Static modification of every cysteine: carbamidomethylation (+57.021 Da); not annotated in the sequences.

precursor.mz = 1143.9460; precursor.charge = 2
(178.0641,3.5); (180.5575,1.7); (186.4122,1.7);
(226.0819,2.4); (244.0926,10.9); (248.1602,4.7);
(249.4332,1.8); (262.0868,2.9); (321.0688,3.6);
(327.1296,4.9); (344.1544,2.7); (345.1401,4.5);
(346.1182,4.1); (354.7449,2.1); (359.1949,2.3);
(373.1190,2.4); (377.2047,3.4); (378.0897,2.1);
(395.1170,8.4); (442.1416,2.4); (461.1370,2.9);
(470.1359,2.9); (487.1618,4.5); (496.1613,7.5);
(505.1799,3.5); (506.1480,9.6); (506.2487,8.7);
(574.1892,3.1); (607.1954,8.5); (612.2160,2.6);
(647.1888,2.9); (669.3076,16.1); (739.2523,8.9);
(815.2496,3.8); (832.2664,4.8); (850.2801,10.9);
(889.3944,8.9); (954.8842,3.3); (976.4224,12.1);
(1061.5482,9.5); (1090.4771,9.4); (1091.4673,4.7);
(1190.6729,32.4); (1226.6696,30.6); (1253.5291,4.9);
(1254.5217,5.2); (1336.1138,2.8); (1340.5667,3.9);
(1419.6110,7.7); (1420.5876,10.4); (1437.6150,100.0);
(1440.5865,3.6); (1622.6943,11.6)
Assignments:
y2 +TK 248.1602
y3 +E 377.2047
y4 +E 506.2487
y5 +Y 669.3076
y7 +GY 889.3944
y8 +S 976.4224
y9 +N 1090.4771
y10 +Y 1253.5291
y11 +S 1340.5667
y12 +P 1437.6150
y14 +GQ 1622.6943
b2 +DQ 244.0926
b3 +T 345.1401
b7 850.2801
y3-H2O 359.1949
y12-H2O 1419.6110
y12-NH3 1420.5876
b2-H2O 226.0819
b3-H2O 327.1296
b4-H2O 487.1618
b5-H2O 647.1888
b7-H2O 832.2664
internal TC 262.0868
internal CC 321.0688
internal CGQ 346.1182
internal CCG 378.0897
internal CCGQ 506.1480
y10+i 1254.5217
Candidate peptides:
  DQTCCGQPSYNSGYYEETK, probability 0.99
Modifications: only the fixed ones; Calculated monoisotopic mass: 2285.8841 Da; Error: -2.9 ppm; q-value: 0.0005; Measured neutral mass: 2285.877 Da; Order not shown by the fragments: D1-Q2, G6-Q7, G13-Y14, T18-K19

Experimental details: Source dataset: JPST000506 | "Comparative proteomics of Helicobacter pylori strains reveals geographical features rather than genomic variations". Experimental condition: organism: Helicobacter pylori. The protease used was trypsin.